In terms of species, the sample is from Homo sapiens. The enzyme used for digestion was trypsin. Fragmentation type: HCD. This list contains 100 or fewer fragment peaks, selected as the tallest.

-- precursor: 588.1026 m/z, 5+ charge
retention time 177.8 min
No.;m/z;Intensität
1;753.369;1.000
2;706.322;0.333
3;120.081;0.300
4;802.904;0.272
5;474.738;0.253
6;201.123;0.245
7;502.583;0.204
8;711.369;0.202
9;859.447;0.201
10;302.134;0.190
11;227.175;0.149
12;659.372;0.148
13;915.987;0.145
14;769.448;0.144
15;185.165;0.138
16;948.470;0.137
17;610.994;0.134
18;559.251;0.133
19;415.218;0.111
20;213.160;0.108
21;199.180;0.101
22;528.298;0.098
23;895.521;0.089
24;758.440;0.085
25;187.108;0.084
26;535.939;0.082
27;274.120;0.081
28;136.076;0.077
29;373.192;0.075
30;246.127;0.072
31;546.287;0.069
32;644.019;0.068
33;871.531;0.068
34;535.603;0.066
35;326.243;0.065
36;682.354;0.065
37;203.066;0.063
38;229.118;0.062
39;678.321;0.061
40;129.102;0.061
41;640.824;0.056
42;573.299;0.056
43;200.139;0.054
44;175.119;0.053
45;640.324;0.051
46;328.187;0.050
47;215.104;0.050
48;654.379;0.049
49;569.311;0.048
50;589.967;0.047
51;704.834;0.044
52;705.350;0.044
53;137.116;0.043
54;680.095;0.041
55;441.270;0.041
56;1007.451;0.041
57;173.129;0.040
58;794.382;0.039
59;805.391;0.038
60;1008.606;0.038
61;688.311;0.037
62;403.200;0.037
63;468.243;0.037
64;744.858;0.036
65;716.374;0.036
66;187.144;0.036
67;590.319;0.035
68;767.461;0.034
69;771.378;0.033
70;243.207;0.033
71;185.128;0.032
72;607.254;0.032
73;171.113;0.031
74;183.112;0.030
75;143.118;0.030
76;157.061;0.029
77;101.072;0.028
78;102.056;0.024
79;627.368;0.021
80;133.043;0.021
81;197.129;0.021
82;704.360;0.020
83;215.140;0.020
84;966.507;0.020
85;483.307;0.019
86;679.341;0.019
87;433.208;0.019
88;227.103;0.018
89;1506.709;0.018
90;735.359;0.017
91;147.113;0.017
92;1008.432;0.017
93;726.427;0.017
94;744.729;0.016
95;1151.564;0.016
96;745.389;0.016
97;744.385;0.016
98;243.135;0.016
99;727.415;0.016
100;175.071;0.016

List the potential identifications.
C(cam)LVGEFVSDVLLVPEKC(cam)QFFHKER
How sure: 99%
Other candidates: none found

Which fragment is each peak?
101.072 immonium Q, 102.056 immonium E, 120.081 immonium F, 133.043 a1, 175.071 int. SD-CO, 175.119 y1, 185.165 int. LV-CO, 187.108 int. VS, 197.129 int. VP, 199.180 int. LL-CO, 203.066 int. SD, 213.160 int. LV, 215.104 int. DV, 227.103 int. PE, 227.175 int. LL, 246.127 a2, 274.120 b2, 302.134 int. VSD, 326.243 int. VLL, 328.187 int. DVL, 373.192 b3, 415.218 int. SDVL, 433.208 int. VGEF, 441.270 int. DVLL, 502.583 y11^3, 535.603 y12^3, 535.939 y12^3 iso1, 559.251 b5, 569.311 y4, 573.299 y13^3, 610.994 y14^3, 640.324 y9^2, 640.824 y9^2 iso1, 644.019 y15^3, 682.354 y16^3, 688.311 b6-H2O, 704.834 y10^2, 706.322 b6, 711.369 y17^3, 716.374 y5, 744.385 y18^3, 744.858 y11-NH3^2, 753.369 y11^2, 794.382 y12-NH3^2, 802.904 y12^2, 805.391 b7, 859.447 y13^2, 915.987 y14^2, 1007.451 b9

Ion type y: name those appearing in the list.
y1, y4, y5, y9, y10, y11, y12, y13, y14, y15, y16, y17 and y18.

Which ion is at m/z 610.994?
m/z 610.994 is y14^3: the last 14 residues (LLVPEKCQFFHKER), charge 3+.

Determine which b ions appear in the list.
b2, b3, b5, b6, b7 and b9.

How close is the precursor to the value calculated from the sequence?
The error is +1.4 ppm relative to the theoretical m/z of 588.1018.